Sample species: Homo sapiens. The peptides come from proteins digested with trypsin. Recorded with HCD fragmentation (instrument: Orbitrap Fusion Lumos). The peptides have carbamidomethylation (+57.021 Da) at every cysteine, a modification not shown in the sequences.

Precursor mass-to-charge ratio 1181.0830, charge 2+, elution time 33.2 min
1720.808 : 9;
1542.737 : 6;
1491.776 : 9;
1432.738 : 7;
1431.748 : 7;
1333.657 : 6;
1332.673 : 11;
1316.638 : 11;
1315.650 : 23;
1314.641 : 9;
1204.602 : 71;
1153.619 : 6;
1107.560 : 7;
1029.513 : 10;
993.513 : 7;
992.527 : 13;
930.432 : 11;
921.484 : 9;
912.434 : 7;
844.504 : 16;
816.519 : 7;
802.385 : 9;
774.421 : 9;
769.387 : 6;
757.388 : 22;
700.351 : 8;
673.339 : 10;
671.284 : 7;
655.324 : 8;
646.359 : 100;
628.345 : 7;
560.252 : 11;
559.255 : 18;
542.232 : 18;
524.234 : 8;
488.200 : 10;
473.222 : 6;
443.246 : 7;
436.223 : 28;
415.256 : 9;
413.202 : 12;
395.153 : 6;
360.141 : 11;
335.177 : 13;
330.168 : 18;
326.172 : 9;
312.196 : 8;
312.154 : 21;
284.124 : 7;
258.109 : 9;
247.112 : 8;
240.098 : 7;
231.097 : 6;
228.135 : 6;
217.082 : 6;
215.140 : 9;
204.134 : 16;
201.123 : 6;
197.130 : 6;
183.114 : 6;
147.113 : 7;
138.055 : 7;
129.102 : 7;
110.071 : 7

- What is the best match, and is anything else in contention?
  LSEITEEQVQPDAFQPITMGK - confident, 99%

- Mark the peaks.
  147.11 (y1), 204.13 (y2), 335.18 (y3), 436.22 (y4), 646.36 (y6), 774.42 (y7), 921.48 (y8), 992.53 (y9), 1107.56 (y10), 1204.60 (y11), 1332.67 (y12), 1431.75 (y13), 201.12 (b2), 330.17 (b3), 443.25 (b4), 673.34 (b6), 802.39 (b7), 930.43 (b8), 1029.51 (b9), 129.10 (y1-H2O), 628.35 (y6-H2O), 757.39 (y7-NH3), 1314.64 (y12-H2O), 1315.65 (y12-NH3), 183.11 (b2-H2O), 312.15 (b3-H2O), 655.32 (b6-H2O), 912.43 (b8-H2O), 415.26 (a4), 197.13 (internal IT-H2O), 215.14 (internal IT), 217.08 (internal SE), 228.14 (internal QV), 231.10 (internal TE), 240.10 (internal EQ-H2O), 258.11 (internal EQ), 284.12 (internal PDA), 360.14 (internal TEE), 473.22 (internal EITE), 488.20 (internal TEEQ), 559.26 (internal PDAFQ)